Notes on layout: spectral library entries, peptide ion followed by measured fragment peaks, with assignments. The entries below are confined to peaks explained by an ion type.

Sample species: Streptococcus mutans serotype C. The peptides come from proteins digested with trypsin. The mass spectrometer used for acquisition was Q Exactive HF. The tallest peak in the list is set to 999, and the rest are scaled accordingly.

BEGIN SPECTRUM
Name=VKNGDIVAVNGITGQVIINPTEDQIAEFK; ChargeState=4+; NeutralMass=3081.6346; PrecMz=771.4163
213.160; 135 "int. IV"
228.135; 114 "int. QV"
285.157; 170 "int. AVN"
287.135; 335 "int. TGQ"
294.183; 188 "y2"
386.203; 152 "int. NGIT"
494.261; 191 "y4"
514.261; 98 "b5"
589.290; 176 "y10^2+"
607.342; 138 "y5"
627.350; 134 "b6"
726.414; 434 "b7"
735.404; 117 "y6"
797.445; 384 "b8"
850.440; 138 "y7"
896.523; 157 "b9"
979.476; 340 "y8"
1010.552; 121 "b10"
1067.565; 148 "b11"
1080.509; 111 "y9"
1177.571; 999 "y10"
1291.614; 481 "y11"
1404.701; 135 "y12"
1405.704; 177 "y12 isotope"
END SPECTRUM
Confidence: confident